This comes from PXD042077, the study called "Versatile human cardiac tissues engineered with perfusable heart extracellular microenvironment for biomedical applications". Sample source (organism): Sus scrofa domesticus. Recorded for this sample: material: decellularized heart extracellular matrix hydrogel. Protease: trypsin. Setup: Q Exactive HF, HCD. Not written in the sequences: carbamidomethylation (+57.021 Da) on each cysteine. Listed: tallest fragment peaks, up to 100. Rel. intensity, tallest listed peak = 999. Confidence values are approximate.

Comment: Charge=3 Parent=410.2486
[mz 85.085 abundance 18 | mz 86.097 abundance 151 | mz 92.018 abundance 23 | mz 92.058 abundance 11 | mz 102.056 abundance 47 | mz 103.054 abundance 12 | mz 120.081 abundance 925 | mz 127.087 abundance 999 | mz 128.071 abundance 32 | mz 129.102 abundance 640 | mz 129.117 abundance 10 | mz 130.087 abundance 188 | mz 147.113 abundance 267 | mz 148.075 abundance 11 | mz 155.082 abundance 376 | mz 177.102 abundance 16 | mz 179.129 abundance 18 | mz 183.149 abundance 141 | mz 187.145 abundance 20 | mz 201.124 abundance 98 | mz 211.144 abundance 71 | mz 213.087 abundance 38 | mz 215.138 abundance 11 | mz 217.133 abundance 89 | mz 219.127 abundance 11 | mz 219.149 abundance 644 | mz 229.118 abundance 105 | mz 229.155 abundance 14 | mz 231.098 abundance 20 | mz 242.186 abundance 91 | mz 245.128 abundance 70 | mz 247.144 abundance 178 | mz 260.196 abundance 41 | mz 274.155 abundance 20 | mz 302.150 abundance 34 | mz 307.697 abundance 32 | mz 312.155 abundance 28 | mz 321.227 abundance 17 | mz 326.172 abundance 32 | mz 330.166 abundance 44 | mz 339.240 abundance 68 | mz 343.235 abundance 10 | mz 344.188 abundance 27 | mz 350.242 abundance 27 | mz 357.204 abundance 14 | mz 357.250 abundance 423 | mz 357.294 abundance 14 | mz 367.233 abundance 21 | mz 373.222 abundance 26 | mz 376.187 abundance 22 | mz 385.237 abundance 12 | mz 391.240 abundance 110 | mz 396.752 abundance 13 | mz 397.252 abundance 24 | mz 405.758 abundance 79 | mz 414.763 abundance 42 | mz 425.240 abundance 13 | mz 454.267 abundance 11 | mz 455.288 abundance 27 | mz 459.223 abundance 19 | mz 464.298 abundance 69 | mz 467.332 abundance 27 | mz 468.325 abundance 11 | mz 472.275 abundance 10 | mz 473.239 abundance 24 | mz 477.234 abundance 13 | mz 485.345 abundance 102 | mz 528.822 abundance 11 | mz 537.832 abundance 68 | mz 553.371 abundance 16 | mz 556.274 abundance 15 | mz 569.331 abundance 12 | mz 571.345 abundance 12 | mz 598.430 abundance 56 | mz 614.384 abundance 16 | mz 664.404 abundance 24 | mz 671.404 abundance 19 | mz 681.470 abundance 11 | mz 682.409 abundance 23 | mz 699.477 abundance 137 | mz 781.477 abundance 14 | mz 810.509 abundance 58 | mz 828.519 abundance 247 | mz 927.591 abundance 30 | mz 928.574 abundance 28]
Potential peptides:
#1 GPFVETLKPIK, probability 0.99
Precursor neutral mass: 1227.724 Da
Peak identities: 127.09: a2, 120.08: imm(F), 219.15: internal FV-CO, 129.10: y1-H2O, 357.25: y3, 155.08: b2, 147.11: y1, 828.52: y7, 130.09: y1-NH3, 247.14: internal FV, 86.10: imm(L/I), 183.15: internal PI-CO, 699.48: y6, 391.24: y10+++, 229.12: internal VE, 485.35: y4, 201.12: internal VE-CO, 242.19: y2-H2O, 217.13: internal PF-CO, 405.76: y7-H2O++, 211.14: internal PI, 245.13: internal PF, 464.30: y8++, 537.83: y9++, 339.24: y3-H2O, 810.51: y7-H2O, 598.43: y5, 102.06: imm(E), 330.17: internal VET, 414.76: y7++, 260.20: y2, 213.09: internal ET-H2O, 302.15: b3, 927.59: y8, 312.16: internal VET-H2O, 467.33: y4-H2O, 455.29: y8-H2O++, 350.24: y6++, 473.24: internal PFVE, 376.19: internal FVE, 187.15: internal TL-CO, 274.16: a3, 231.10: internal ET, 179.13: y3++, 477.23: internal FVET, 681.47: y6-H2O, 528.82: y9-H2O++, 215.14: internal TL, 343.24: internal TLK, 472.28: internal ETLK